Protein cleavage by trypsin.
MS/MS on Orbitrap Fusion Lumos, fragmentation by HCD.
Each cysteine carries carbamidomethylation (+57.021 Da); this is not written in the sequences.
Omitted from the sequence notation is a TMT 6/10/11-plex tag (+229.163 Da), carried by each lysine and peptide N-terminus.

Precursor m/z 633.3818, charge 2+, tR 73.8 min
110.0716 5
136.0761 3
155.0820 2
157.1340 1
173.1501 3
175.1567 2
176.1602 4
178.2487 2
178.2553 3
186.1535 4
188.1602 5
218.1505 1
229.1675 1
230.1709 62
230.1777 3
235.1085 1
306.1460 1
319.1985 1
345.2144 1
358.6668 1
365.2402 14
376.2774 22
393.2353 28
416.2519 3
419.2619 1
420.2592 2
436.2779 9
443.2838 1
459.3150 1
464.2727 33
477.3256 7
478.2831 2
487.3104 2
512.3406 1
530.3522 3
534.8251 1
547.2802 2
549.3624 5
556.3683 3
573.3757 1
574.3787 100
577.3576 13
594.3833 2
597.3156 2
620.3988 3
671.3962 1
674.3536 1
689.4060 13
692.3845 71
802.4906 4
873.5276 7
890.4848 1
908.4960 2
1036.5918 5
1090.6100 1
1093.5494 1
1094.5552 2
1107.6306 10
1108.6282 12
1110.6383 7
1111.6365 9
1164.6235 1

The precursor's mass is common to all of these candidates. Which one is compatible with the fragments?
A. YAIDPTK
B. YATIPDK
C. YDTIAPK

It's A: YAIDPTK. Matched b and y fragment ions: 11 for A, 6 for B and 4 for C.

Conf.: high, 99%
Peak annotations: 136.0761: immonium Y, 230.1709: intact tag, 365.2402: a1, 376.2774: y1, 393.2353: b1, 436.2779: a2, 459.3150: y2-18, 464.2727: b2, 477.3256: y2, 549.3624: a3, 556.3683: y3-18, 574.3787: y3, 577.3576: b3, 671.3962: y4-18, 689.4060: y4, 692.3845: b4, 802.4906: y5, 873.5276: y6, 890.4848: b6